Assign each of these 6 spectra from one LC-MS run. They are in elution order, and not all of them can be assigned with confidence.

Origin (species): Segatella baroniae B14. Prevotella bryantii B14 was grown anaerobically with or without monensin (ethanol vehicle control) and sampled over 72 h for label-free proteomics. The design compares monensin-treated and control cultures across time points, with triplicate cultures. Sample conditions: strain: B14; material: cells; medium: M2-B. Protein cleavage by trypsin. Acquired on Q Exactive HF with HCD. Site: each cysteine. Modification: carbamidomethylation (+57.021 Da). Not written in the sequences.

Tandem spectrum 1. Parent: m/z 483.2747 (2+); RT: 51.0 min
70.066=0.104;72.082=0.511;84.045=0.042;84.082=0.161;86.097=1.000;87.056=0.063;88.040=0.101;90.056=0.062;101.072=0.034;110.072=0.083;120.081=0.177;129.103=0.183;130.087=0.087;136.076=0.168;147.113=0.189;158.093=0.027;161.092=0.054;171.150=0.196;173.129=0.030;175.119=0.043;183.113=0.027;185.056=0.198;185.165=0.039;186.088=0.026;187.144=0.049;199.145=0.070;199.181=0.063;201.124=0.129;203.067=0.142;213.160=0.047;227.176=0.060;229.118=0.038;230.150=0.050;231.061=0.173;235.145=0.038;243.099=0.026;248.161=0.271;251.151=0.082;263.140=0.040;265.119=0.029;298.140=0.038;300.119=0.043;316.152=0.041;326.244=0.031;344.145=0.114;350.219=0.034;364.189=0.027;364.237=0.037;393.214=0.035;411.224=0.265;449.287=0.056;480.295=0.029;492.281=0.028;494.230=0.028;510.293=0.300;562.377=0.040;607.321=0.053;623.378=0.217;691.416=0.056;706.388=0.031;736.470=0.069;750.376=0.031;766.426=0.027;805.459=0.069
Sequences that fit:
  VVLHLENAA [moderate, 80%]
Marked peaks:
70.066=0.104 unassigned;72.082=0.511 imm V;84.045=0.042 imm E-H2O;84.082=0.161 unassigned;86.097=1.000 imm L/I;87.056=0.063 imm N;88.040=0.101 unassigned;90.056=0.062 y1;101.072=0.034 unassigned;110.072=0.083 imm H;120.081=0.177 unassigned;129.103=0.183 unassigned;130.087=0.087 unassigned;136.076=0.168 unassigned;147.113=0.189 unassigned;158.093=0.027 unassigned;161.092=0.054 y2;171.150=0.196 a2;173.129=0.030 unassigned;175.119=0.043 unassigned;183.113=0.027 unassigned;185.056=0.198 unassigned;185.165=0.039 unassigned;186.088=0.026 unassigned;187.144=0.049 unassigned;199.145=0.070 b2;199.181=0.063 unassigned;201.124=0.129 unassigned;203.067=0.142 unassigned;213.160=0.047 unassigned;227.176=0.060 unassigned;229.118=0.038 unassigned;230.150=0.050 unassigned;231.061=0.173 unassigned;235.145=0.038 unassigned;243.099=0.026 unassigned;248.161=0.271 unassigned;251.151=0.082 unassigned;263.140=0.040 unassigned;265.119=0.029 unassigned;298.140=0.038 unassigned;300.119=0.043 unassigned;316.152=0.041 unassigned;326.244=0.031 unassigned;344.145=0.114 unassigned;350.219=0.034 internal VLH;364.189=0.027 unassigned;364.237=0.037 internal LHL;393.214=0.035 unassigned;411.224=0.265 unassigned;449.287=0.056 b4;480.295=0.029 unassigned;492.281=0.028 unassigned;494.230=0.028 unassigned;510.293=0.300 unassigned;562.377=0.040 b5;607.321=0.053 unassigned;623.378=0.217 unassigned;691.416=0.056 b6;706.388=0.031 unassigned;736.470=0.069 unassigned;750.376=0.031 y7-NH3;766.426=0.027 unassigned;805.459=0.069 b7

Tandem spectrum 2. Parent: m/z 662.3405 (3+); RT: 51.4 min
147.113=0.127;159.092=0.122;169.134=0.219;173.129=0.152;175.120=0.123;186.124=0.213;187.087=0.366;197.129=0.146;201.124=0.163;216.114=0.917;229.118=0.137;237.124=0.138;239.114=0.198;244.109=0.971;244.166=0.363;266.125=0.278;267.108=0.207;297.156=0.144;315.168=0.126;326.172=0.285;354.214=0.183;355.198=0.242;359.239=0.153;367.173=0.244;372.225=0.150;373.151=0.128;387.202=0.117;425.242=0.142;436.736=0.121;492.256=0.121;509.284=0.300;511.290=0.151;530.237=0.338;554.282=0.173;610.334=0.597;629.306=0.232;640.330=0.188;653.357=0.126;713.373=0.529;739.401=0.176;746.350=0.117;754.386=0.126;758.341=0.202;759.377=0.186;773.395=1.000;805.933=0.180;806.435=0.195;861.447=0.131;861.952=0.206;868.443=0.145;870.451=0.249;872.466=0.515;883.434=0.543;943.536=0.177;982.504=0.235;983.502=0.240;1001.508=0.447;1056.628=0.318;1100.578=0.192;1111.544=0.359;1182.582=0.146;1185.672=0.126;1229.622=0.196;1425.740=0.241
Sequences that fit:
  GWEGKPVEVEVYTHQPK picked at isotope +2 [very high, 99%]
Protein match: Glycosyl hydrolase, family 2 (PBR_0787, D8E0G2)
Marked peaks:
147.113=0.127 y1;159.092=0.122 imm W;169.134=0.219 internal PV-CO;173.129=0.152 unassigned;175.120=0.123 unassigned;186.124=0.213 internal GK;187.087=0.366 unassigned;197.129=0.146 internal PV;201.124=0.163 internal VE-CO;216.114=0.917 a2;229.118=0.137 internal VE;237.124=0.138 unassigned;239.114=0.198 internal TH;244.109=0.971 b2;244.166=0.363 y2;266.125=0.278 internal HQ;267.108=0.207 unassigned;297.156=0.144 y5-NH3 2+;315.168=0.126 internal EGK;326.172=0.285 internal PVE;354.214=0.183 y3-H2O;355.198=0.242 y3-NH3;359.239=0.153 unassigned;367.173=0.244 internal THQ;372.225=0.150 y3;373.151=0.128 b3;387.202=0.117 y6 2+;425.242=0.142 internal PVEV;436.736=0.121 y7 2+;492.256=0.121 y4-NH3;509.284=0.300 y4;511.290=0.151 unassigned;530.237=0.338 internal YTHQ;554.282=0.173 internal PVEVE;610.334=0.597 y5;629.306=0.232 unassigned;640.330=0.188 unassigned;653.357=0.126 internal PVEVEV;713.373=0.529 y12 2+;739.401=0.176 unassigned;746.350=0.117 unassigned;754.386=0.126 b7;758.341=0.202 unassigned;759.377=0.186 unassigned;773.395=1.000 y6;805.933=0.180 y14 2+;806.435=0.195 y14 2+ M+1;861.447=0.131 y15-H2O 2+;861.952=0.206 y15-H2O 2+ M+1;868.443=0.145 unassigned;870.451=0.249 y15 2+;872.466=0.515 y7;883.434=0.543 b8;943.536=0.177 unassigned;982.504=0.235 b9;983.502=0.240 y8-H2O;1001.508=0.447 y8;1056.628=0.318 unassigned;1100.578=0.192 y9;1111.544=0.359 b10;1182.582=0.146 unassigned;1185.672=0.126 unassigned;1229.622=0.196 y10;1425.740=0.241 y12

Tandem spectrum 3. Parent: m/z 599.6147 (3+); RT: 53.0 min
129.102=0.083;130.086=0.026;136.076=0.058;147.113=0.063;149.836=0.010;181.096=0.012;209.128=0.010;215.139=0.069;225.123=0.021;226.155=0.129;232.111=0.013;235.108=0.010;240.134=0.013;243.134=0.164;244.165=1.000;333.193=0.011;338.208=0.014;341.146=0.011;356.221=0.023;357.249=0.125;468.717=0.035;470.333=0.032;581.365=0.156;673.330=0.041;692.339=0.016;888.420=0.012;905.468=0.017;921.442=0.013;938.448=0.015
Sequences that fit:
  EKIMDYQTNPNEWK picked at isotope +1 [high, 90%]
Protein match: Thioredoxin (trxA, D8DTT2)
Marked peaks:
129.102=0.083 y1-H2O;130.086=0.026 y1-NH3;136.076=0.058 imm Y;147.113=0.063 y1;149.836=0.010 unassigned;181.096=0.012 unassigned;209.128=0.010 unassigned;215.139=0.069 unassigned;225.123=0.021 unassigned;226.155=0.129 unassigned;232.111=0.013 unassigned;235.108=0.010 unassigned;240.134=0.013 b2-H2O;243.134=0.164 unassigned;244.165=1.000 unassigned;333.193=0.011 y2;338.208=0.014 unassigned;341.146=0.011 unassigned;356.221=0.023 unassigned;357.249=0.125 unassigned;468.717=0.035 unassigned;470.333=0.032 unassigned;581.365=0.156 unassigned;673.330=0.041 y5;692.339=0.016 unassigned;888.420=0.012 y7;905.468=0.017 unassigned;921.442=0.013 unassigned;938.448=0.015 unassigned

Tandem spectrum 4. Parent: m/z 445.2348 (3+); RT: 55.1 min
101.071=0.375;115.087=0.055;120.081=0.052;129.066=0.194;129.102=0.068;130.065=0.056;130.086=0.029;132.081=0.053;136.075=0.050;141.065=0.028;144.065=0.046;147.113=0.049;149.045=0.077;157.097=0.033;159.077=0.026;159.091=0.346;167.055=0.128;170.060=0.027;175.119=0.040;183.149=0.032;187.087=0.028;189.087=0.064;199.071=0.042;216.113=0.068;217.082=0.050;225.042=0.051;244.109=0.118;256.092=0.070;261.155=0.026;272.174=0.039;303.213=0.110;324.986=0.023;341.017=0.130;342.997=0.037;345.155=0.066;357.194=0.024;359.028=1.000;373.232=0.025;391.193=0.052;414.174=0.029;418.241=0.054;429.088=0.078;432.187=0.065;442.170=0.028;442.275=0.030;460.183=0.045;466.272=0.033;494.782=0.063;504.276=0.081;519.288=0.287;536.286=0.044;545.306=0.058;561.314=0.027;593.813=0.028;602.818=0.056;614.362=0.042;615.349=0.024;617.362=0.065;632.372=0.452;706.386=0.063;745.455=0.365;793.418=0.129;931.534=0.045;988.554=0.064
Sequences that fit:
  GADTGWLLTDRK picked at isotope +1 [very high, 99%]
Protein match: Protein FixA (etfB, D8DYC5)
Marked peaks:
101.071=0.375 a2;115.087=0.055 unassigned;120.081=0.052 unassigned;129.066=0.194 b2;129.102=0.068 y1-H2O;130.065=0.056 unassigned;130.086=0.029 y1-NH3;132.081=0.053 unassigned;136.075=0.050 unassigned;141.065=0.028 internal TG-H2O;144.065=0.046 unassigned;147.113=0.049 y1;149.045=0.077 unassigned;157.097=0.033 unassigned;159.077=0.026 internal TG;159.091=0.346 imm W;167.055=0.128 unassigned;170.060=0.027 unassigned;175.119=0.040 unassigned;183.149=0.032 unassigned;187.087=0.028 unassigned;189.087=0.064 internal DT-CO;199.071=0.042 internal DT-H2O;216.113=0.068 internal GW-CO;217.082=0.050 internal DT;225.042=0.051 unassigned;244.109=0.118 internal GW;256.092=0.070 unassigned;261.155=0.026 unassigned;272.174=0.039 unassigned;303.213=0.110 y2;324.986=0.023 unassigned;341.017=0.130 unassigned;342.997=0.037 unassigned;345.155=0.066 internal TGW;357.194=0.024 internal GWL;359.028=1.000 unassigned;373.232=0.025 y6 2+;391.193=0.052 unassigned;414.174=0.029 unassigned;418.241=0.054 y3;429.088=0.078 unassigned;432.187=0.065 unassigned;442.170=0.028 unassigned;442.275=0.030 unassigned;460.183=0.045 internal DTGW;466.272=0.033 y7 2+;494.782=0.063 y8 2+;504.276=0.081 unassigned;519.288=0.287 y4;536.286=0.044 unassigned;545.306=0.058 y9 2+;561.314=0.027 unassigned;593.813=0.028 y10-H2O 2+;602.818=0.056 y10 2+;614.362=0.042 y5-H2O;615.349=0.024 y5-NH3;617.362=0.065 unassigned;632.372=0.452 y5;706.386=0.063 unassigned;745.455=0.365 y6;793.418=0.129 unassigned;931.534=0.045 y7;988.554=0.064 y8

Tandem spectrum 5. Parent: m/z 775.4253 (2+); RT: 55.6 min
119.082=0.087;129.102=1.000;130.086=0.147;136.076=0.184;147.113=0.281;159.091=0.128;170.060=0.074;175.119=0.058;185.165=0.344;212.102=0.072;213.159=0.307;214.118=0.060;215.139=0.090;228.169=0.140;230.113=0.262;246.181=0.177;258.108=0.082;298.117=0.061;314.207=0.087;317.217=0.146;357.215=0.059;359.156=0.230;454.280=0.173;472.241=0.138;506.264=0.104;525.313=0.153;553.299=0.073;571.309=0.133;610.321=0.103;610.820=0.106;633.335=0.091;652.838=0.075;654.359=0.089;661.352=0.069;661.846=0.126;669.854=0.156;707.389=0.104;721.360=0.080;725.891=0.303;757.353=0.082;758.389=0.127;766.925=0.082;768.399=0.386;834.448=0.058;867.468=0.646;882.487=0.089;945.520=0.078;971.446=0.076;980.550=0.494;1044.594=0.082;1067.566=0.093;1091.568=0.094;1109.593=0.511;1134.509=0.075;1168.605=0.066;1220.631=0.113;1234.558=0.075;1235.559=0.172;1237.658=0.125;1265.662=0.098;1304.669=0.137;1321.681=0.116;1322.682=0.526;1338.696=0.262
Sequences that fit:
  VKGPTGQ(+0.98)YLVMEVK [moderate, 70%]
Marked peaks:
119.082=0.087 unassigned;129.102=1.000 y1-H2O;130.086=0.147 y1-NH3;136.076=0.184 imm Y;147.113=0.281 y1;159.091=0.128 unassigned;170.060=0.074 unassigned;175.119=0.058 unassigned;185.165=0.344 unassigned;212.102=0.072 unassigned;213.159=0.307 unassigned;214.118=0.060 unassigned;215.139=0.090 unassigned;228.169=0.140 b2;230.113=0.262 unassigned;246.181=0.177 y2;258.108=0.082 unassigned;298.117=0.061 unassigned;314.207=0.087 unassigned;317.217=0.146 unassigned;357.215=0.059 y3-H2O;359.156=0.230 unassigned;454.280=0.173 unassigned;472.241=0.138 unassigned;506.264=0.104 y4;525.313=0.153 unassigned;553.299=0.073 unassigned;571.309=0.133 unassigned;610.321=0.103 unassigned;610.820=0.106 unassigned;633.335=0.091 y11 2+;652.838=0.075 b12 2+;654.359=0.089 unassigned;661.352=0.069 unassigned;661.846=0.126 y12 2+;669.854=0.156 unassigned;707.389=0.104 unassigned;721.360=0.080 unassigned;725.891=0.303 y13 2+;757.353=0.082 unassigned;758.389=0.127 unassigned;766.925=0.082 precursor-NH3 2+;768.399=0.386 unassigned;834.448=0.058 unassigned;867.468=0.646 unassigned;882.487=0.089 unassigned;945.520=0.078 b9;971.446=0.076 unassigned;980.550=0.494 unassigned;1044.594=0.082 b10;1067.566=0.093 y9;1091.568=0.094 unassigned;1109.593=0.511 unassigned;1134.509=0.075 unassigned;1168.605=0.066 y10;1220.631=0.113 unassigned;1234.558=0.075 unassigned;1235.559=0.172 unassigned;1237.658=0.125 unassigned;1265.662=0.098 y11;1304.669=0.137 b12;1321.681=0.116 unassigned;1322.682=0.526 y12;1338.696=0.262 unassigned

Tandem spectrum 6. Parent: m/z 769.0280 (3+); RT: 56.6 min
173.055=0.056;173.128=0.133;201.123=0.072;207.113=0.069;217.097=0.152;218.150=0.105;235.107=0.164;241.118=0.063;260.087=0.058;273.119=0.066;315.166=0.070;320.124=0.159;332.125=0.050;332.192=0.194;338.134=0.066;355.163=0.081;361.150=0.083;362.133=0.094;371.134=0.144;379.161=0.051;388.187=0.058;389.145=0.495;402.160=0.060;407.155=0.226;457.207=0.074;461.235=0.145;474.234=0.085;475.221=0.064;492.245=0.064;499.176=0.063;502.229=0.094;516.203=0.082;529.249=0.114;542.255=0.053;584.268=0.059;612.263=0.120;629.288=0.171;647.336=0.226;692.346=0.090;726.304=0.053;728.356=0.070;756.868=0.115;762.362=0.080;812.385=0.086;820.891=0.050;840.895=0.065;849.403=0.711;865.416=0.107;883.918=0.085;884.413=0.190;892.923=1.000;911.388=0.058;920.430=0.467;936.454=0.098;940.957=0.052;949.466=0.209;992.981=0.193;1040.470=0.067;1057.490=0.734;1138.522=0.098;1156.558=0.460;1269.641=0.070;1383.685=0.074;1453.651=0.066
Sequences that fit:
  GDFSISGQENIVHASDSVENAK picked at isotope +1 [very high, 99%]
Protein match: Nucleoside diphosphate kinase (PBR_1271, D8DTM0)
Marked peaks:
173.055=0.056 b2;173.128=0.133 unassigned;201.123=0.072 y2-NH3;207.113=0.069 internal FS-CO;217.097=0.152 internal FS-H2O;218.150=0.105 y2;235.107=0.164 internal FS;241.118=0.063 unassigned;260.087=0.058 unassigned;273.119=0.066 internal SGQ;315.166=0.070 y3-NH3;320.124=0.159 b3;332.125=0.050 unassigned;332.192=0.194 y3;338.134=0.066 unassigned;355.163=0.081 unassigned;361.150=0.083 unassigned;362.133=0.094 unassigned;371.134=0.144 unassigned;379.161=0.051 a4;388.187=0.058 unassigned;389.145=0.495 b4-H2O;402.160=0.060 internal SGQE;407.155=0.226 b4;457.207=0.074 unassigned;461.235=0.145 y4;474.234=0.085 unassigned;475.221=0.064 unassigned;492.245=0.064 unassigned;499.176=0.063 unassigned;502.229=0.094 b5-H2O;516.203=0.082 unassigned;529.249=0.114 y10 2+;542.255=0.053 unassigned;584.268=0.059 unassigned;612.263=0.120 unassigned;629.288=0.171 unassigned;647.336=0.226 y6;692.346=0.090 y13 2+;726.304=0.053 unassigned;728.356=0.070 unassigned;756.868=0.115 y14 2+;762.362=0.080 y7;812.385=0.086 y15-NH3 2+;820.891=0.050 y15 2+;840.895=0.065 y16-NH3 2+;849.403=0.711 unassigned;865.416=0.107 unassigned;883.918=0.085 y17-H2O 2+;884.413=0.190 y17-NH3 2+;892.923=1.000 y17 2+;911.388=0.058 unassigned;920.430=0.467 y9;936.454=0.098 unassigned;940.957=0.052 y18-NH3 2+;949.466=0.209 y18 2+;992.981=0.193 y19 2+;1040.470=0.067 y10-NH3;1057.490=0.734 y10;1138.522=0.098 unassigned;1156.558=0.460 y11;1269.641=0.070 y12;1383.685=0.074 y13;1453.651=0.066 unassigned